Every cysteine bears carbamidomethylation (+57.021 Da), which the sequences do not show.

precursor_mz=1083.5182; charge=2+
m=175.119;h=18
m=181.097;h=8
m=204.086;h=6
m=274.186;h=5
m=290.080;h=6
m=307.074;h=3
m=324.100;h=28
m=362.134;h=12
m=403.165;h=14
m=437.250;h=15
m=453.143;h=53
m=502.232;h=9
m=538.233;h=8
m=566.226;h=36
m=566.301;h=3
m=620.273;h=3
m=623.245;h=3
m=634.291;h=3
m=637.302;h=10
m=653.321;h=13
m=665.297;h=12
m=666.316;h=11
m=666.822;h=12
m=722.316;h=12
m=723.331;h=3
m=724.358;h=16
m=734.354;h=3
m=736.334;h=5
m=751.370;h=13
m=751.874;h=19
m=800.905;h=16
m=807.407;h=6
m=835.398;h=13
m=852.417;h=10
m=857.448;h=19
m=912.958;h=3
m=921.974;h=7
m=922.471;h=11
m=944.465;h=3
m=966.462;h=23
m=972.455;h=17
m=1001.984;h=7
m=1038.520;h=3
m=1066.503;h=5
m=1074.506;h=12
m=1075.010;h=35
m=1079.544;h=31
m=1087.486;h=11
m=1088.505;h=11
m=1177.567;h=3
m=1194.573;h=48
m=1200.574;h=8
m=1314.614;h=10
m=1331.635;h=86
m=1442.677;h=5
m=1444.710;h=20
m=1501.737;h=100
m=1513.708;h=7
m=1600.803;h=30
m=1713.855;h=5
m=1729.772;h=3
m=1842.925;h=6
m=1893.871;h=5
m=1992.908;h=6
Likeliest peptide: YCELVGLHDLNQASEYVR
Certainty: high
Could also be: none
Elemental formula: C94H144N26O31S
Precursor error: +0.3 ppm
Bond coverage: 16 of 17
Measured neutral mass: 2165.022 Da
Residues the ladder does not order: S14-E15
Fragment matches:
1501.737	y13
1331.635	y11
453.143	b3
1194.573	y10
566.226	b4
1075.010	prec-NH3^2+
1079.544	y9
1600.803	y14
324.100	b2
966.462	y8
1444.710	y12
751.874	y13^2+ isotope
857.448	y15^2+
175.119	y1
972.455	b8
800.905	y14^2+
724.358	y6
437.250	y3
403.165	internal CEL
653.321	y5
751.370	y13^2+
835.398	b7
665.297	b5
1074.506	prec-H2O^2+
666.822	y11^2+ isotope
722.316	b6
666.316	y11^2+
922.471	y16^2+ isotope
1087.486	b9
852.417	y7
637.302	a5
1314.614	b11
502.232	internal CELV
1200.574	b10
538.233	a4
921.974	y16^2+
1513.708	b13
1001.984	y17^2+
807.407	a7
1842.925	y16
290.080	internal CE
274.186	y2
1442.677	b12
1729.772	b15
944.465	a8
912.958	y16-H2O^2+

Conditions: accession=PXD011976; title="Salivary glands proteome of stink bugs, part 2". Sample: Nezara viridula. Conditions of this sample: material: salivary glands; sex and stage: mature female; extract: soluble protein extract, trypsin digest. Digestion enzyme: trypsin. Which instrument? Q Exactive Plus.